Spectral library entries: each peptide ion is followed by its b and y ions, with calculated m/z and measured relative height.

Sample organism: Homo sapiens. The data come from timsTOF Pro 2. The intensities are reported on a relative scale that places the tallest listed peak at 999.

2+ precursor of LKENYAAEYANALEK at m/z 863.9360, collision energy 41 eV
242.19  925 b2+
371.23  821 b3+
485.27  918 b4+
574.32  836 y5+
645.36  962 y6+
648.34  725 b5+
719.37  696 b6+
790.41  977 b7+
808.42  999 y7+
919.45  829 b8+
937.46  814 y8+
1008.50  710 y9+
1079.54  496 y10+
1082.52  947 b9+
1153.55  725 b10+
1242.60  814 y11+
1267.60  392 b11+
1338.63  814 b12+
1356.64  422 y12+
1451.72  281 b13+
1485.69  851 y13+

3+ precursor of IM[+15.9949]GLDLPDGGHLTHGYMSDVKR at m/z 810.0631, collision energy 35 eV
261.13  699 b2+
402.28  819 y3+
546.26  330 b5+
659.34  555 b6+
871.42  265 b8+
885.42  579 y16++
898.45  480 y7+
941.97  549 y17++
955.47  370 y8+
985.47  699 b10+
999.48  999 y18++
1056.02  604 y19++
1084.53  654 y20++
1092.53  604 y9+

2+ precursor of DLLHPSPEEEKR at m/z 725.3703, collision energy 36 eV
479.26  481 b4+
576.31  793 b5+
663.35  861 b6+
690.34  693 y5+
787.39  418 y6+
971.48  999 y8+
1108.54  396 y9+

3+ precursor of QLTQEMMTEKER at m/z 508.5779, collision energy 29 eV
331.68  722 y5++
561.30  650 y4+
591.27  999 y9++
600.30  379 b5+
662.35  800 y5+
698.33  777 y11++
731.34  800 b6+
793.39  536 y6+

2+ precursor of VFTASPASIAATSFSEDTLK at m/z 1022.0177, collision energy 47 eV
419.23  628 b4+
476.27  609 y4+
506.26  847 b5+
603.31  496 b6+
674.35  430 b7+
692.35  443 y6+
761.38  609 b8+
874.47  437 b9+
926.45  529 y8+
945.50  999 b10+
1016.54  536 b11+
1027.49  734 y9+
1098.53  218 y10+
1169.57  542 y11+
1282.65  410 y12+
1440.72  404 y14+
1537.77  728 y15+
1682.79  516 b17+